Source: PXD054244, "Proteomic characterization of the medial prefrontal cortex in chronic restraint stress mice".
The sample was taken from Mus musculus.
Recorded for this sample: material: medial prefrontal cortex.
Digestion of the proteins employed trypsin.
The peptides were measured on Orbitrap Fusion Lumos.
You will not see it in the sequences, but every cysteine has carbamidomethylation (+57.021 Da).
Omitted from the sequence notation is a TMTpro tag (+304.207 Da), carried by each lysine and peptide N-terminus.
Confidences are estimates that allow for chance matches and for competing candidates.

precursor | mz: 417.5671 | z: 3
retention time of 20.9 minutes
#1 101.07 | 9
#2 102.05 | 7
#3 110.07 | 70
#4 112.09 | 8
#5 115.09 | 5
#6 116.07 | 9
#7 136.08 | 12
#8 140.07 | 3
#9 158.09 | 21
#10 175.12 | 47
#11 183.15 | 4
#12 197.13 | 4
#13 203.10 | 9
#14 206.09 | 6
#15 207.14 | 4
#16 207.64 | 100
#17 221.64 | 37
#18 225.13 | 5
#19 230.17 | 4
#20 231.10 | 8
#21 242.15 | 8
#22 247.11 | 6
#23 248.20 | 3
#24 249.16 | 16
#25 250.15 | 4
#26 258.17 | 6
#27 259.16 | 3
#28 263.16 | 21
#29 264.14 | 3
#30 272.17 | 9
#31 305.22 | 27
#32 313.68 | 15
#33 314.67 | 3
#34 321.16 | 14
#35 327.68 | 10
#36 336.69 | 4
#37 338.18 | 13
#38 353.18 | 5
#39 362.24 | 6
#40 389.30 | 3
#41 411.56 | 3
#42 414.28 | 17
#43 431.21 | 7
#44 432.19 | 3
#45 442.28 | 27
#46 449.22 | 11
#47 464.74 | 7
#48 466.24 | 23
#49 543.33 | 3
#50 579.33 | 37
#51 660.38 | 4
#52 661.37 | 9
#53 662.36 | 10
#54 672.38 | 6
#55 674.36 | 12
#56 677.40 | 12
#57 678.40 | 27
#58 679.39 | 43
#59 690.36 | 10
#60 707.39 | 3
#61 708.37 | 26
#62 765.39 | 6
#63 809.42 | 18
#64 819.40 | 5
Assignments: 175.12 [y1] | 338.18 [y2] | 466.24 [y3] | 579.33 [y4] | 708.37 [y5] | 809.42 [y6] | 442.28 [b1] | 221.64 [b1++] | 543.33 [b2] | 272.17 [b2++] | 336.69 [b3++] | 158.09 [y1-NH3] | 321.16 [y2-NH3] | 449.22 [y3-NH3] | 690.36 [y5-H2O] | 263.16 [b2-H2O++] | 327.68 [b3-H2O++] | 414.28 [a1] | 411.56 [prec-H2O+++] | 203.10 [TE-CO internal] | 231.10 [TE internal] | 242.15 [LQ internal] | 101.07 [imm Q] | 102.05 [imm E] | 110.07 [imm H] | 112.09 [imm R-NH3] | 136.08 [imm Y] | 305.22 [cleaved tag]
Suggested sequence: HTELQYR (prob. 0.99)
Molecular formula: C49[13C]7H88N14[15N]2O16
Precursor mass error: +4.4 ppm
Share of listed intensity explained: 58%
Cleavages seen: 6 of 6
From protein: Protein piccolo (Pclo, Q9QYX7)
Observed mass: 1249.679 Da